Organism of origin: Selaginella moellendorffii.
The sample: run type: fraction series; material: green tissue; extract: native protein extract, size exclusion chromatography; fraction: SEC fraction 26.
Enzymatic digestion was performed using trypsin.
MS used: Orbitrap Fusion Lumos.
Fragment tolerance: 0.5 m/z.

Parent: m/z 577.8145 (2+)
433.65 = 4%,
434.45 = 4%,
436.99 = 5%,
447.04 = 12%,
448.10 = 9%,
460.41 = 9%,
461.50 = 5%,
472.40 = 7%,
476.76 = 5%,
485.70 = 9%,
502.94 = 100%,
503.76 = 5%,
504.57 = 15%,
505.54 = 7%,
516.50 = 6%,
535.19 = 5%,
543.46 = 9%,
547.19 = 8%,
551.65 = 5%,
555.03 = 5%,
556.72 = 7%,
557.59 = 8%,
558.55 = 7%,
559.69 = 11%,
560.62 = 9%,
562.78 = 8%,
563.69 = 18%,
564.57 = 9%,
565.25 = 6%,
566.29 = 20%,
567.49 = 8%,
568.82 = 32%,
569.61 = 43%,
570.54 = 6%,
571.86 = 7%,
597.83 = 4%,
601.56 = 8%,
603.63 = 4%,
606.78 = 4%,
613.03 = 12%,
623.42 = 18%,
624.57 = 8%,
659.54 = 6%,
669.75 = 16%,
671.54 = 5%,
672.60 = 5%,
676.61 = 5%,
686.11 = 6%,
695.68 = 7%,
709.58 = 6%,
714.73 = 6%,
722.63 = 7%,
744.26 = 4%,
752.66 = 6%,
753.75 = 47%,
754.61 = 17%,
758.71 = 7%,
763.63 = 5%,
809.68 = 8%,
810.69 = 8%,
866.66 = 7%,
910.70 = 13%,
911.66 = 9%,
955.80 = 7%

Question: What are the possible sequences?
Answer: FPTSVYATIR
P(correct): 99%

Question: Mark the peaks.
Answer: 460.41 is y4+ | 504.57 is y9++ | 568.82 is precursor-H2O++ | 623.42 is y5+ | 624.57 is y5+ isotope | 722.63 is y6+ | 809.68 is y7+ | 910.70 is y8+ | 911.66 is y8+ isotope

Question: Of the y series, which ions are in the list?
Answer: y4, y5, y6, y7, y8 and y9.